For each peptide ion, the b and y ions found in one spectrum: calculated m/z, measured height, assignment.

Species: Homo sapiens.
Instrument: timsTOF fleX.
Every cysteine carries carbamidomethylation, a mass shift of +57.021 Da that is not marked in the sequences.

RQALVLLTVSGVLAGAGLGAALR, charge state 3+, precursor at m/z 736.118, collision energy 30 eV
x: 288.203; rel: 51.07; assignment: y2
x: 397.766; rel: 64.11; assignment: b7++
x: 430.277; rel: 46.73; assignment: y4
x: 448.290; rel: 59.23; assignment: b8++
x: 487.299; rel: 38.60; assignment: y5
x: 497.824; rel: 57.08; assignment: b9++
x: 534.830; rel: 60.89; assignment: y12++
x: 541.340; rel: 47.29; assignment: b10++
x: 568.357; rel: 34.79; assignment: b5
x: 569.851; rel: 52.20; assignment: b11++
x: 600.383; rel: 40.21; assignment: y6
x: 619.385; rel: 75.00; assignment: b12++
x: 657.404; rel: 75.54; assignment: y7
x: 675.927; rel: 67.92; assignment: b13++
x: 681.441; rel: 18.48; assignment: b6
x: 711.446; rel: 56.54; assignment: b14++
x: 728.441; rel: 47.29; assignment: y8
x: 739.956; rel: 46.73; assignment: b15++
x: 775.475; rel: 95.65; assignment: b16++
x: 785.463; rel: 100.00; assignment: y9
x: 794.525; rel: 57.08; assignment: b7
x: 803.986; rel: 5.98; assignment: b17++
x: 856.500; rel: 72.27; assignment: y10
x: 860.528; rel: 49.46; assignment: b18++
x: 889.038; rel: 50.00; assignment: b19++
x: 895.572; rel: 10.87; assignment: b8
x: 924.557; rel: 48.90; assignment: b20++
x: 926.075; rel: 39.14; assignment: y20++
x: 960.075; rel: 24.45; assignment: b21++
x: 961.594; rel: 47.29; assignment: y21++
x: 969.584; rel: 69.04; assignment: y11
x: 994.641; rel: 5.44; assignment: b9
x: 1125.674; rel: 16.31; assignment: y13
x: 1138.694; rel: 38.04; assignment: b11
x: 1212.706; rel: 16.31; assignment: y14
x: 1237.763; rel: 34.79; assignment: b12
x: 1350.847; rel: 25.54; assignment: b13
x: 1412.822; rel: 33.15; assignment: y16

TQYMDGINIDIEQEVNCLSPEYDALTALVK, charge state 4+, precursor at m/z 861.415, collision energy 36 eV
x: 359.265; rel: 21.62; assignment: y3
x: 393.177; rel: 50.88; assignment: b3
x: 430.302; rel: 17.57; assignment: y4
x: 497.284; rel: 29.27; assignment: y9++
x: 524.217; rel: 47.75; assignment: b4
x: 531.350; rel: 35.13; assignment: y5
x: 610.332; rel: 68.90; assignment: y11++
x: 639.244; rel: 21.17; assignment: b5
x: 644.434; rel: 55.86; assignment: y6
x: 653.848; rel: 100.00; assignment: y12++
x: 696.266; rel: 36.47; assignment: b6
x: 715.471; rel: 30.18; assignment: y7
x: 790.405; rel: 53.61; assignment: y14++
x: 809.350; rel: 19.82; assignment: b7
x: 830.498; rel: 55.86; assignment: y8
x: 896.961; rel: 34.69; assignment: y16++
x: 923.393; rel: 24.78; assignment: b8
x: 961.482; rel: 35.60; assignment: y17++
x: 993.562; rel: 24.33; assignment: y9
x: 1025.512; rel: 41.43; assignment: y18++
x: 1036.477; rel: 22.97; assignment: b9
x: 1090.033; rel: 48.66; assignment: y19++
x: 1122.604; rel: 21.17; assignment: y10
x: 1151.504; rel: 44.14; assignment: b10
x: 1219.657; rel: 21.62; assignment: y11
x: 1264.588; rel: 4.96; assignment: b11
x: 1306.689; rel: 24.78; assignment: y12
x: 1393.630; rel: 13.96; assignment: b12
x: 1419.773; rel: 4.50; assignment: y13

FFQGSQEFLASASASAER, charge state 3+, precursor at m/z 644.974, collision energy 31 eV
x: 267.138; rel: 44.43; assignment: y5++
x: 423.203; rel: 6.17; assignment: b3
x: 425.207; rel: 32.71; assignment: y9++
x: 462.231; rel: 37.04; assignment: y4
x: 480.224; rel: 29.00; assignment: b4
x: 481.749; rel: 67.29; assignment: y10++
x: 533.268; rel: 54.93; assignment: y5
x: 620.300; rel: 100.00; assignment: y6
x: 691.337; rel: 58.64; assignment: y7
x: 695.315; rel: 30.25; assignment: b6
x: 778.369; rel: 54.93; assignment: y8
x: 824.357; rel: 64.21; assignment: b7
x: 849.406; rel: 46.92; assignment: y9
x: 962.490; rel: 39.50; assignment: y10
x: 971.426; rel: 45.07; assignment: b8
x: 1084.510; rel: 25.93; assignment: b9
x: 1109.559; rel: 33.96; assignment: y11
x: 1155.547; rel: 15.43; assignment: b10

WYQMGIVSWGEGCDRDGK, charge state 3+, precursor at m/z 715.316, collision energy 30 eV
x: 478.208; rel: 56.20; assignment: b3
x: 590.289; rel: 72.27; assignment: y5
x: 609.249; rel: 51.07; assignment: b4
x: 633.762; rel: 90.53; assignment: y11++
x: 739.838; rel: 49.63; assignment: y13++
x: 768.349; rel: 43.07; assignment: y14++
x: 779.354; rel: 39.40; assignment: b6
x: 807.341; rel: 37.23; assignment: y7
x: 833.869; rel: 100.00; assignment: y15++
x: 897.898; rel: 35.77; assignment: y16++
x: 936.384; rel: 52.54; assignment: y8
x: 965.455; rel: 70.80; assignment: b8
x: 979.430; rel: 26.27; assignment: y17++
x: 993.405; rel: 18.25; assignment: y9